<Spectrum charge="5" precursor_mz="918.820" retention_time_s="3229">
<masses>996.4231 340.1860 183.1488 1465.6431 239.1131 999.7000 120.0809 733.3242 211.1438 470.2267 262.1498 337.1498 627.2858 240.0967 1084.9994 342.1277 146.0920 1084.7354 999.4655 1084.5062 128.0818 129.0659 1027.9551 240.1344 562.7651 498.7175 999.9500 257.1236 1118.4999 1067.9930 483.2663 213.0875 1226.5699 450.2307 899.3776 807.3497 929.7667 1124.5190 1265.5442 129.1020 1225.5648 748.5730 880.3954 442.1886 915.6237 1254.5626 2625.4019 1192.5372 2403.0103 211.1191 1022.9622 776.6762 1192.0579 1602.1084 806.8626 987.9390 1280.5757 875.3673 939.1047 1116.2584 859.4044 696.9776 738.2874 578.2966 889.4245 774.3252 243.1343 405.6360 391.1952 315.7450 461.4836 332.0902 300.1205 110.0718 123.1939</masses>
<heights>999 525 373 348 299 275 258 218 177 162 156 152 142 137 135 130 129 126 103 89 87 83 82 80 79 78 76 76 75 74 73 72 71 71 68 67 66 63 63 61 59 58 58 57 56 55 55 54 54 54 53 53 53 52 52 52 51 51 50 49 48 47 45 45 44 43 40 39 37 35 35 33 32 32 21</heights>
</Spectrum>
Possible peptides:
* QQPLEPGEAALHSDSQDGHQM[Oxidation]ALLNFFFPDEKPYSEEESR - fairly confident, 90%
Elemental formula: C200H293N53O70S | Theoretical neutral mass: 4589.0718 Da | Protein's organism: Homo sapiens
Fragment annotation: imm H 110.0718, imm F 120.0809, internal PL-CO 183.1488, internal PL 211.1438, internal PD 213.0875, b2-H2O 239.1131, b2-NH3 240.0967, internal LE 243.1343, b2 257.1236, y2 262.1498, b3-NH3 337.1498, internal PLE 340.1860, internal PDE 342.1277, y3 391.1952, b4-NH3 450.2307, internal PDEK 470.2267, y8²⁺ 498.7175, y9²⁺ 562.7651, b5-H2O 578.2966, y10²⁺ 627.2858, y12²⁺ 733.3242, y13²⁺ 806.8626, y14²⁺ 880.3954, y7 899.3776, y23³⁺ 929.7667, y8 996.4231, b19²⁺ 999.4655, y9 1124.5190, y12 1465.6431

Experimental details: This sample is of Homo sapiens origin. Digestion: trypsin. Frag. method: HCD.